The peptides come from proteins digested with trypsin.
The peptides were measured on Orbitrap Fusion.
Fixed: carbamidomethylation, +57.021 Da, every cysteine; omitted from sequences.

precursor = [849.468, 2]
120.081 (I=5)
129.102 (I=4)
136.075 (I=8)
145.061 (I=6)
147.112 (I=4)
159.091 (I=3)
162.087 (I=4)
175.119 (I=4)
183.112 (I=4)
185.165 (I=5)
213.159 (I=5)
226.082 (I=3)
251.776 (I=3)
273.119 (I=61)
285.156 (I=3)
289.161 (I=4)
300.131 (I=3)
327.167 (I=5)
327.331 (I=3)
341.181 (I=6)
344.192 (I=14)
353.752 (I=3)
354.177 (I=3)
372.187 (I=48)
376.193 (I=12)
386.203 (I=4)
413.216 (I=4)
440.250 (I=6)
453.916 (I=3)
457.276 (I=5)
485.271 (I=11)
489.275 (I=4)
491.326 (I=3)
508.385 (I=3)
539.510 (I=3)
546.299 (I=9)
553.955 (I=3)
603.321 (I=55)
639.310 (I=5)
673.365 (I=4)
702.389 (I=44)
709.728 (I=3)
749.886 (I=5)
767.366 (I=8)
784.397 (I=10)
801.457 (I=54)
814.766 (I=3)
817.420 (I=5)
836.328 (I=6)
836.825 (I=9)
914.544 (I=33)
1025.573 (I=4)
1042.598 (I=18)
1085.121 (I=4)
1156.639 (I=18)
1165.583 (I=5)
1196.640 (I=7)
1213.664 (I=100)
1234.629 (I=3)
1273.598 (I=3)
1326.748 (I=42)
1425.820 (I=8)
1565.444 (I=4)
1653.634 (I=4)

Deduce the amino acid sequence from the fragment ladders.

Precursor m/z 849.468 at 2+ works out to 1696.921 Da neutral mass.

y ions read from the C-terminal end; the starting point is water plus a proton (19.018):
y1 175.119: +156.101 = R
y 289.161: +114.042 = possibly N, or G + G
y 376.193: +87.032 = S
y 489.275: +113.082 = L/I
y 546.299: +57.024 = G
y 603.321: +57.022 = G
y 702.389: +99.068 = V
y 801.457: +99.068 = V
y 914.544: +113.087 = L/I
y 1042.598: +128.054 = Q
y 1156.639: +114.041 = N
y 1213.664: +57.025 = G
y 1326.748: +113.084 = L/I
y 1425.820: +99.072 = V
Intact peptide (MH+) less the final y ion: 272.11 = an unresolved gap

b series from the N-terminal end, starting value H+ (1.007):
b2 145.061: +144.054 = perhaps G + S (order unknown)
b3 273.119: +128.058 = Q
b4 372.187: +99.068 = V
b5 485.271: +113.084 = L/I
b 784.397: +299.126 = an unresolved gap

Together the steps give (144.054 Da)QVLGNQLVVGGLS(114.042 Da)R, with each open stretch written as its mass. Each L may be isoleucine.

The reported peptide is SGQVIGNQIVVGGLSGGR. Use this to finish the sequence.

- SG: calculated 144.053, observed 144.054
- GG: calculated 114.043, observed 114.042
Total: 1696.922 Da calculated, 1696.921 Da from the precursor.

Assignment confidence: 0.99
Matched peaks: 145.061 = b2, 175.119 = y1, 185.165 = internal-VI-CO, 213.159 = internal-VI, 273.119 = b3, 285.156 = internal-GQV, 289.161 = y3, 300.131 = internal-GNQ, 344.192 = a4, 354.177 = b4-H2O, 372.187 = b4, 376.193 = y4, 413.216 = internal-IGNQ, 457.276 = a5, 485.271 = b5, 489.275 = y5, 546.299 = y6, 603.321 = y7, 639.310 = b7-NH3, 702.389 = y8, 767.366 = b8-NH3, 784.397 = b8, 801.457 = y9, 914.544 = y10, 1025.573 = y11-NH3, 1042.598 = y11, 1156.639 = y12, 1196.640 = y13-NH3, 1213.664 = y13, 1326.748 = y14, 1425.820 = y15